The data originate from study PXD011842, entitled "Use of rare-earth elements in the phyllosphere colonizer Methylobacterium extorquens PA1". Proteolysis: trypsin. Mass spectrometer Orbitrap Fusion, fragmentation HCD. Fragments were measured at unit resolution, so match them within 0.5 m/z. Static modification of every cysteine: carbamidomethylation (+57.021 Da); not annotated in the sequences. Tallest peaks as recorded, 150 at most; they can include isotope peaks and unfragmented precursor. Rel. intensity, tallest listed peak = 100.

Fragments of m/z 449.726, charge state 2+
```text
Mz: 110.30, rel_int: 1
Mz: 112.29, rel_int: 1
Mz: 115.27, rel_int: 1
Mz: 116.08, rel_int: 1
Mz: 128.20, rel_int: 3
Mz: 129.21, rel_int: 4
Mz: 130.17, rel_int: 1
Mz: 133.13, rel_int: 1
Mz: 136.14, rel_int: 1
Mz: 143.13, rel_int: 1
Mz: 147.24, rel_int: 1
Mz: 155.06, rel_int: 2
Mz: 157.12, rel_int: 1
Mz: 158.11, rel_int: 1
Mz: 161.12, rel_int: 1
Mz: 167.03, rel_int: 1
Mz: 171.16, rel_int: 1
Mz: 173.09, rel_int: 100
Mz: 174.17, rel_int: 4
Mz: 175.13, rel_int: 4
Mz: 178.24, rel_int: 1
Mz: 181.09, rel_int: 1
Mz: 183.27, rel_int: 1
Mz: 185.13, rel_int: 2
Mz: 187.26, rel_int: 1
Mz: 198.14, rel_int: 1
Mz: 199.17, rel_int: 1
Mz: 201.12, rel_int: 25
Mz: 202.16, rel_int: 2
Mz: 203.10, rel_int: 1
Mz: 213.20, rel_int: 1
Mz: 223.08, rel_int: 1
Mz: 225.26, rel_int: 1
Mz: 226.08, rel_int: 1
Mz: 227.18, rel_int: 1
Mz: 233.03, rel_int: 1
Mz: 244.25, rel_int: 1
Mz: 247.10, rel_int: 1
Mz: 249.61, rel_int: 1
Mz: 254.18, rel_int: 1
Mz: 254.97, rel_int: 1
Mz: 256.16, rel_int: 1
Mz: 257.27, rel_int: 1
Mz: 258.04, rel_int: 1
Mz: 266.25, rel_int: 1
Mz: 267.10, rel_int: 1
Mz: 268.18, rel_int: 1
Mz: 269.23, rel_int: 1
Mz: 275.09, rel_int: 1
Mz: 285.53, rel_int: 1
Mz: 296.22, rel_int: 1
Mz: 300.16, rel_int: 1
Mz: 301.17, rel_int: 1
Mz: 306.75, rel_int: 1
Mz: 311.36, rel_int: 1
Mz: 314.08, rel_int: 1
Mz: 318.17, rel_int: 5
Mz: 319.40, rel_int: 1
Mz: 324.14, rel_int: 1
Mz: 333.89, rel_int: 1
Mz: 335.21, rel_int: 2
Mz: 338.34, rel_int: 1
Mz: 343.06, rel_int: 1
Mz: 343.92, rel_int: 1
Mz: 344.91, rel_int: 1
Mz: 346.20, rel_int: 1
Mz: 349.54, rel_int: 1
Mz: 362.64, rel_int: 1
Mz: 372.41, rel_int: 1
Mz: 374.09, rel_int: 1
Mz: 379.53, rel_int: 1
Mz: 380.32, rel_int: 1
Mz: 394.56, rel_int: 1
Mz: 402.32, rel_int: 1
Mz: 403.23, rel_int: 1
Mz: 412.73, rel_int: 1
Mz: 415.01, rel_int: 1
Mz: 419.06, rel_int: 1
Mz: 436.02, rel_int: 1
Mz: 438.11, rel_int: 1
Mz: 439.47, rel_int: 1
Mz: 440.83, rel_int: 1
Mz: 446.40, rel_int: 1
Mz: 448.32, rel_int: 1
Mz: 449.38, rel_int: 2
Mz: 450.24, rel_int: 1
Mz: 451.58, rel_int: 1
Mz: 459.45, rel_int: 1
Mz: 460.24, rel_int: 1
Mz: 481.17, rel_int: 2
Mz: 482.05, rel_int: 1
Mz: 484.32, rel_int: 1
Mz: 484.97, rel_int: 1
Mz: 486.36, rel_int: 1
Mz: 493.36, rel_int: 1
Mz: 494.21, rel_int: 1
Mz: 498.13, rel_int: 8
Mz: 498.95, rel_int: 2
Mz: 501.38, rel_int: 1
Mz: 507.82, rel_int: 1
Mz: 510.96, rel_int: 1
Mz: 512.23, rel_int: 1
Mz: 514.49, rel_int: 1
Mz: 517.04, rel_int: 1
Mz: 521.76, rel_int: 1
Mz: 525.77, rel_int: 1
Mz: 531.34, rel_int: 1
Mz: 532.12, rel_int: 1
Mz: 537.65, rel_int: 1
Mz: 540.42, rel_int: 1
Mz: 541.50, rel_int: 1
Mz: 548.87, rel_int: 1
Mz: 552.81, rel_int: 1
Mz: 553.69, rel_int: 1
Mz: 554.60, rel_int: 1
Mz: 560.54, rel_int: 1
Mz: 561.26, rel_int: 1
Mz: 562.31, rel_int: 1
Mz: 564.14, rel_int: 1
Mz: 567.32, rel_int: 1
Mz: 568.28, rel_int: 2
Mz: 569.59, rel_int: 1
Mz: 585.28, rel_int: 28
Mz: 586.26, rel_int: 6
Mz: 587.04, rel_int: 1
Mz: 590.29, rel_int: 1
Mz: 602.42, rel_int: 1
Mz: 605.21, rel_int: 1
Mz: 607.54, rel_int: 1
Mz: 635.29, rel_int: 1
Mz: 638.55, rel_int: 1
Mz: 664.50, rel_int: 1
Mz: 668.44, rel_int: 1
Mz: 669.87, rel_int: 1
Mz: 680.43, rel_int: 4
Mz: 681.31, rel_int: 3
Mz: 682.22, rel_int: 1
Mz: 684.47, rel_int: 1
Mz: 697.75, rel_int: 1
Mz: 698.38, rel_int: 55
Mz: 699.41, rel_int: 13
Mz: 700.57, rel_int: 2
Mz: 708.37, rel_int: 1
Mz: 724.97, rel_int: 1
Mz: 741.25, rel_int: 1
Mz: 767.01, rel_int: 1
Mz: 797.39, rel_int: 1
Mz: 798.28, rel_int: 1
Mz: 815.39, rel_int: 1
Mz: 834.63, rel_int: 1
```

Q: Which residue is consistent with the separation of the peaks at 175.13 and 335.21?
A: Difference 160.08, in line with cysteine (C) with carbamidomethylation (residue mass 160.03).

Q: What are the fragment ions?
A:
mz,ion
175.13,y1
335.21,y2
498.13,y3
585.28,y4
698.38,y5
201.12,b2
318.17,y2-NH3
481.17,y3-NH3
680.43,y5-H2O
173.09,a2
482.05,y3-NH3 13C
498.95,y3 13C
586.26,y4 13C
699.41,y5 13C

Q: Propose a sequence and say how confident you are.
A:
1. TVLSYCR: 99%

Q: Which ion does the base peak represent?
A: Peak at m/z 173.09, assigned a2: the first 2 residues (TV), charge 1+, minus CO.

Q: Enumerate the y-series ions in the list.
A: y1, y2, y3, y4 and y5.